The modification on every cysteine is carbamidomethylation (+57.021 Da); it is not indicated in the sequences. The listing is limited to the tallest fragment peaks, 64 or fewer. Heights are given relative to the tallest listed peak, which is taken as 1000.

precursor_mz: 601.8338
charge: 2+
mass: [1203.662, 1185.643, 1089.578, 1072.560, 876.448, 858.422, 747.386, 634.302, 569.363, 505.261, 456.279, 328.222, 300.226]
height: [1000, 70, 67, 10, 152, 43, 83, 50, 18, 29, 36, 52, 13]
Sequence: LK(hib)QIEEQTK
Match confidence: highly likely
Mods: hydroxyisobutyrylation on K2
Molecular formula: C52H91N13O19
Calculated monoisotopic mass: 1201.6554 Da
Precursor error: -2.0 ppm
Backbone bonds with an ion: 5 of 8
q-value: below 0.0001
Protein: Moesin (Msn, P26041)
Location: 351-359
Residues the ladder does not order: E6-K9
Peaks accounted for:
m/z 300.23: a2
m/z 328.22: b2
m/z 456.28: b3
m/z 505.26: y4
m/z 569.36: b4
m/z 634.30: y5
m/z 747.39: y6
m/z 858.42: y7-NH3
m/z 1089.58: y8

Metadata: This sample is of Mus musculus origin. Conditions of this sample: material: kidney. Digest: trypsin. The instrument was timsTOF Pro. The software merged each recognised isotope cluster into one peak at charge 1.